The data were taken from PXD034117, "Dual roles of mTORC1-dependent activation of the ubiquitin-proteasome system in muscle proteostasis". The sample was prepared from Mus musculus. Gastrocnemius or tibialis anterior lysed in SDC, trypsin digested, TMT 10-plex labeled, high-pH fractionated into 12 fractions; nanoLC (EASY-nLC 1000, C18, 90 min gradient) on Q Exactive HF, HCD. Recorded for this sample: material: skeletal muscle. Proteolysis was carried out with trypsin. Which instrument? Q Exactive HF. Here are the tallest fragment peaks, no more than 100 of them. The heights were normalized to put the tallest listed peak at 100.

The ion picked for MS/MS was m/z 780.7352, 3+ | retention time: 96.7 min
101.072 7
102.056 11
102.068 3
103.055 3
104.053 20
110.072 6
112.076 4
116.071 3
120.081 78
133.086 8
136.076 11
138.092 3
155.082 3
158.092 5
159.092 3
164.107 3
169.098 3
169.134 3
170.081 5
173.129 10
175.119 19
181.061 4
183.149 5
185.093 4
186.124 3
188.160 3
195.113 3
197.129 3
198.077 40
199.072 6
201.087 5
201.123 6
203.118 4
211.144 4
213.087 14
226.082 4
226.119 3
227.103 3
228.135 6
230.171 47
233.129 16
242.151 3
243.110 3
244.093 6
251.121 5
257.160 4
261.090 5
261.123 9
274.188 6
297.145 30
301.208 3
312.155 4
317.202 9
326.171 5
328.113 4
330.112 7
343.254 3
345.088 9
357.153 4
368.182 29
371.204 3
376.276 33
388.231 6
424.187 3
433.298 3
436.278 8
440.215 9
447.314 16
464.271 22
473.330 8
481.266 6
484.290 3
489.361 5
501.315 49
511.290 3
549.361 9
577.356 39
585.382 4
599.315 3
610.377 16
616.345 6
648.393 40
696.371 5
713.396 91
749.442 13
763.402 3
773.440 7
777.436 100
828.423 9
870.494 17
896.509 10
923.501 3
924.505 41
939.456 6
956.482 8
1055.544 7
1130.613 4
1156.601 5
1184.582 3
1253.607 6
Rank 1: (+229.16)-SFIAEFMESLQDPDLNVR 99%
Theoretical neutral mass: 2339.1670 Da; Precursor mass error: +7.1 ppm; Matched intensity: 66%; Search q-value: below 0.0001; Source protein: Cullin-associated NEDD8-dissociated protein 2 (Cand2, Q6ZQ73); Residues: 1010-1027; Observed mass: 2339.184 Da; Residues whose order the peaks leave open: S9-L10
Peak labels:
777.436  b(5)
713.396  y(6)
120.081  imm. F
501.315  y(4)
230.171  tag ion
924.505  b(6)
648.393  b(4)
577.356  b(3)
464.271  b(2)
104.053  imm. M
175.119  y(1)
213.087  internal DP
749.442  a(5)
102.056  imm. E
896.509  a(6)
173.129  internal SL-CO
828.423  y(7)
549.361  a(3)
440.215  internal PDLN
317.202  b(1)
436.278  a(2)
956.482  y(8)
1055.544  b(7)
101.072  imm. Q
274.188  y(2)
244.093  internal QD
1253.607  b(9)-H2O
388.231  y(3)
939.456  y(8)-NH3
201.123  internal SL
228.135  internal LN
616.345  y(5)
261.090  internal ME
696.371  y(6)-NH3
1156.601  y(10)
326.171  internal PDL
158.092  y(1)-NH3
201.087  internal AE
328.113  internal DPD
185.093  internal DP-CO
257.160  y(2)-NH3
371.204  y(3)-NH3
242.151  internal LQ
1184.582  b(8)
599.315  y(5)-NH3
484.290  y(4)-NH3